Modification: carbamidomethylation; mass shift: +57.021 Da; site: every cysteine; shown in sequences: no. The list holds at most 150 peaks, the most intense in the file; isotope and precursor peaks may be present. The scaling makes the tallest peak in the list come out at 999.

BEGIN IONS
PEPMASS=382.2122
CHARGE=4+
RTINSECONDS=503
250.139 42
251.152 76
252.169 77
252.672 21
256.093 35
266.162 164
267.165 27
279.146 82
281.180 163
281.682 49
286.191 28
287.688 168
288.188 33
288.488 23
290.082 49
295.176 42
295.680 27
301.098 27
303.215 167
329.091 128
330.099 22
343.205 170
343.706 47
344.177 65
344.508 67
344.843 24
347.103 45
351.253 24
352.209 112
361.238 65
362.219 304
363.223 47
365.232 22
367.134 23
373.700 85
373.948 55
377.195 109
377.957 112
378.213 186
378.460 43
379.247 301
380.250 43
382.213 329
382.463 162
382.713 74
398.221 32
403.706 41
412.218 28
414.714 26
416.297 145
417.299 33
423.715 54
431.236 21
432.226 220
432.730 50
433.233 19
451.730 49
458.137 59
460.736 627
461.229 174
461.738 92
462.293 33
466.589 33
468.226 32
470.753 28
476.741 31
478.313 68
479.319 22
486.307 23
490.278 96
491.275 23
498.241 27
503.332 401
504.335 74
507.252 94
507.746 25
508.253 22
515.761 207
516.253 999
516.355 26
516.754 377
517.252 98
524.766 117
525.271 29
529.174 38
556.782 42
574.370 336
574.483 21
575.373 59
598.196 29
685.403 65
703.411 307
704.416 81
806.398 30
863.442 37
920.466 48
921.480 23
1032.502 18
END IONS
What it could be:
1. KHIVQGCEASLKR, 0.99
Mods: only the fixed ones | Molecular formula: C64H112N22O19S | Theoretical neutral mass: 1524.8195 Da | Explained intensity: 78% | Bonds covered: 10 of 12 | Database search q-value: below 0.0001 | Protein's organism: Myxococcus xanthus | Neutral mass: 1524.820 Da
Fragment assignments: 251.152 (int(HI)), 252.169 (y4²⁺), 252.672 (y4²⁺ iso1), 266.162 (b2), 267.165 (b2 iso1), 286.191 (y2-NH3), 287.688 (y5²⁺), 288.188 (y5²⁺ iso1), 288.488 (y7³⁺), 290.082 (int(CE)), 295.176 (b5-NH3²⁺), 295.680 (b5-NH3²⁺ iso1), 303.215 (y2), 329.091 (int(GCE-H2O)), 343.205 (y6-H2O²⁺), 343.706 (y6-H2O²⁺ iso1), 347.103 (int(GCE)), 351.253 (a3), 352.209 (y6²⁺), 361.238 (b3-H2O), 362.219 (b3-NH3), 363.223 (b3-NH3 iso1), 377.957 (precursor-NH3⁴⁺), 379.247 (b3), 380.250 (b3 iso1), 382.213 (precursor⁴⁺), 382.463 (precursor⁴⁺ iso1), 382.713 (precursor⁴⁺ iso2), 403.706 (b7-NH3²⁺), 412.218 (b7²⁺), 416.297 (y3), 417.299 (y3 iso1), 423.715 (y7-NH3²⁺), 432.226 (y7²⁺), 432.730 (y7²⁺ iso1), 433.233 (y7²⁺ iso2), 451.730 (y8-H2O²⁺), 460.736 (y8²⁺), 468.226 (b8-NH3²⁺), 476.741 (b8²⁺), 478.313 (b4), 479.319 (b4 iso1), 486.307 (y4-NH3), 503.332 (y4), 504.335 (y4 iso1), 515.761 (y9-H2O²⁺), 516.253 (y9-NH3²⁺), 516.754 (y9-NH3²⁺ iso1), 517.252 (y9-NH3²⁺ iso2), 524.766 (y9²⁺), 525.271 (y9²⁺ iso1), 574.370 (y5), 575.373 (y5 iso1), 685.403 (y6-H2O), 703.411 (y6), 704.416 (y6 iso1), 806.398 (b7-NH3), 863.442 (y7), 920.466 (y8)

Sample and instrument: The sample under study is from Myxococcus xanthus DK 1622. Experimental condition: strain: DK1622 background; material: cells. The protease here was trypsin. MS/MS on Orbitrap Exploris 480, fragmentation by HCD.